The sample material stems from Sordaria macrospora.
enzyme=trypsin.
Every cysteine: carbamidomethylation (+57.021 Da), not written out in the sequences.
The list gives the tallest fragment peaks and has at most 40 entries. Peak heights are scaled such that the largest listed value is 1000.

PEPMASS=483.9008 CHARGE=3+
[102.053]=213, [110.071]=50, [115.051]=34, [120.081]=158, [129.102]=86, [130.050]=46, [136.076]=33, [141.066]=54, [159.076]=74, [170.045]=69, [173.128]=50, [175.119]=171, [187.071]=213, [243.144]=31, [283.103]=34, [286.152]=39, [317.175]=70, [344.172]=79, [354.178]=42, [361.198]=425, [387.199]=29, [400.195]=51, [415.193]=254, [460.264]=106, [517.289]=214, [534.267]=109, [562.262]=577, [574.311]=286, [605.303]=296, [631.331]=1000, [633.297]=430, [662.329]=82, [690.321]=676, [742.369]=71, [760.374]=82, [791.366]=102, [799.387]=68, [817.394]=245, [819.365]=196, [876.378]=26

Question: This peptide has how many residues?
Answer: It has 13 residues.

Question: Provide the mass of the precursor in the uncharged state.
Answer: Mass (neutral) 1448.681 Da, computed as (m/z − 1.00728) × 3.

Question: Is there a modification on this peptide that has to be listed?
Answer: No modifications to list.

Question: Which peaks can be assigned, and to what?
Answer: 175.12 -> y1 +R, 361.20 -> y2 +W, 460.26 -> y3 +V, 517.29 -> y4 +G, 574.31 -> y5 +G, 631.33 -> y6 +G, 760.37 -> y7 +E, 817.39 -> y8 +G, 286.15 -> b2 +RE, 415.19 -> b3 +E, 562.26 -> b4 +F, 633.30 -> b5 +A, 690.32 -> b6 +G, 819.37 -> b7 +E, 876.38 -> b8 +G, 344.17 -> y2-NH3, 742.37 -> y7-H2O, 799.39 -> y8-H2O, 400.20 -> y8-H2O^2+, 387.20 -> a3, 534.27 -> a4, 605.30 -> a5, 662.33 -> a6, 791.37 -> a7, 115.05 -> int(GG), 159.08 -> int(GE-CO), 187.07 -> int(GE), 120.08 -> Imm-F

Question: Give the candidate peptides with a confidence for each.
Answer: {"REEFAGEGGGVWR": "99%"}